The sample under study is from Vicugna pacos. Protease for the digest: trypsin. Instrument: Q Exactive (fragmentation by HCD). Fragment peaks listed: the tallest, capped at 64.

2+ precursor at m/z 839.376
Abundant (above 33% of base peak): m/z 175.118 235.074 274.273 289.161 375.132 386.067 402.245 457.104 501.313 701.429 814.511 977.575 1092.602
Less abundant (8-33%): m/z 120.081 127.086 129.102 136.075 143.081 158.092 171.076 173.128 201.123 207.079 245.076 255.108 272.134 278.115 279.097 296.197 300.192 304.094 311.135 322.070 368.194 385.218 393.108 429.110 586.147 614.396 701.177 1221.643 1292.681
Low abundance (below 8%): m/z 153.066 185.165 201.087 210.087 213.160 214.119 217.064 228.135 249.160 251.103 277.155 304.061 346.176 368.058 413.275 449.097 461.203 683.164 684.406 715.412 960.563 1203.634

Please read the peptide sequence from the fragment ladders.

With m/z 839.376 and charge 2+, the precursor has a neutral mass of 1676.737 Da.

Reading the y ions from the C-terminus, with water plus a proton (19.018) as the start:
y1 175.118: +156.100 = R
y2 289.161: +114.043 = N
y3 402.245: +113.084 = L/I
y4 501.313: +99.068 = V
y5 614.396: +113.083 = L/I
y6 701.429: +87.033 = S
y7 814.511: +113.082 = L/I
y8 977.575: +163.064 = Y
y9 1092.602: +115.027 = D
y10 1221.643: +129.041 = E
y11 1292.681: +71.038 = A
Gap between the last y ion and the whole peptide (MH+): 385.06 = an open gap

The b ladder begins at 1.007 (a proton) and is read from the N-terminus:
b2 235.074: +234.067 = a gap that fits M(+15.99) + S (order open)
b3 386.067: +150.993 = C(+47.98)
b4 457.104: +71.037 = A
b5 586.147: +129.043 = E
b6 701.177: +115.030 = D

From these steps alone: <gap 234.067>C(+47.98)AEDYLSLVLNR. Read L as L or I.

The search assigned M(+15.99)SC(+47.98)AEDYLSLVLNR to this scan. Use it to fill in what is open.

The gap of 234.067 is M(+15.99)S, calculated 234.067.
Total: 1676.739 Da calculated, 1676.737 Da from the precursor.

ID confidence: 90%
Explained peaks: 175.118 is y1, 289.161 is y2, 402.245 is y3, 501.313 is y4, 614.396 is y5, 701.429 is y6, 814.511 is y7, 977.575 is y8, 1092.602 is y9, 1221.643 is y10, 1292.681 is y11, 235.074 is b2, 386.067 is b3, 457.104 is b4, 586.147 is b5, 701.177 is b6, 158.092 is y1-NH3, 272.134 is y2-NH3, 385.218 is y3-NH3, 684.406 is y6-NH3, 1203.634 is y10-H2O, 171.076 is b2-CH4SO, 217.064 is b2-H2O, 322.070 is b3-CH4SO, 368.058 is b3-H2O, 393.108 is b4-CH4SO, 683.164 is b6-H2O, 207.079 is a2, 429.110 is a4, 173.128 is internal-LS-CO, 185.165 is internal-LV-CO, 201.087 is internal-AE, 201.123 is internal-LS, 213.160 is internal-LV, 228.135 is internal-LN, 245.076 is internal-ED, 249.160 is internal-YL-CO, 251.103 is internal-DY-CO, 277.155 is internal-YL, 279.097 is internal-DY, 300.192 is internal-SLV, 413.275 is internal-LSLV, 136.075 is immonium Y